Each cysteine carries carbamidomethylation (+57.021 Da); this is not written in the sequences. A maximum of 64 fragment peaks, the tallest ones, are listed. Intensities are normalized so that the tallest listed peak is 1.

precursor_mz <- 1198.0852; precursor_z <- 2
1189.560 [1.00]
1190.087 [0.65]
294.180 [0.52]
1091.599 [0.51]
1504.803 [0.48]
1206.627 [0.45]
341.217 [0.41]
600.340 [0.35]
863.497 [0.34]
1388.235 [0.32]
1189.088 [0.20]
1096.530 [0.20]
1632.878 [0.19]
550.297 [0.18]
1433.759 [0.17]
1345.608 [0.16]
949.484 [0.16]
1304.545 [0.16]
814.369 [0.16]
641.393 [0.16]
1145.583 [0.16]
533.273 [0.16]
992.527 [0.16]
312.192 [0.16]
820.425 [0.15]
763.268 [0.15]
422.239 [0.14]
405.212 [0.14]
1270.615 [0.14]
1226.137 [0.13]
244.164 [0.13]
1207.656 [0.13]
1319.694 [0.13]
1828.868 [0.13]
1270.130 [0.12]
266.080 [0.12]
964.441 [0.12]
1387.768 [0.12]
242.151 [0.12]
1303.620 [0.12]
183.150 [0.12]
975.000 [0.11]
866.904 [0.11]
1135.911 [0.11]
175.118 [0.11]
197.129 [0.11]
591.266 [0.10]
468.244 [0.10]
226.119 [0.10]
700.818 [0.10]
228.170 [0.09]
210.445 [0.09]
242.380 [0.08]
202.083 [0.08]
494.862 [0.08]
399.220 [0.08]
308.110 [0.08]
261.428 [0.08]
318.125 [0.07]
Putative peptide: WMENSDKANLDVESLLQQFK
Reliability: 99%
Also possible: none
Modifications: none; Calculated mass: 2394.1526 Da; Precursor error: +1.4 ppm; Cleavages seen: 13 of 19; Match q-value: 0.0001; Organism: Nematostella vectensis; Stretches of unproven order: W1-M2, N4-D6, N9-L10, S14-L15, F19-K20
Assignments:
ion	m/z
precursor-17^2+	1189.560
y_2	294.180
y_9	1091.599
y_13	1504.803
y_10	1206.627
y_7	863.497
precursor-18^2+	1189.088
y_19-17^2+	1096.530
y_14	1632.878
y_4	550.297
y_12	1433.759
b_11	1304.545
y_4-17	533.273
y_8	992.527
b_6	763.268
y_3	422.239
y_3-17	405.212
LQ internal	242.151
y_17^2+	975.000
b_15^2+	866.904
NS internal	202.083
b_2	318.125

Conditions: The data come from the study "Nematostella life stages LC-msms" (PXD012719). The analysed material came from Nematostella vectensis. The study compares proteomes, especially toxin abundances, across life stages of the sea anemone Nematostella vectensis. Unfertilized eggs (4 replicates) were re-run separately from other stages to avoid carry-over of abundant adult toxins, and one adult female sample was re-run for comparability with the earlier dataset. Proteins were cut into peptides with trypsin. Instrument and fragmentation method: Q Exactive, HCD.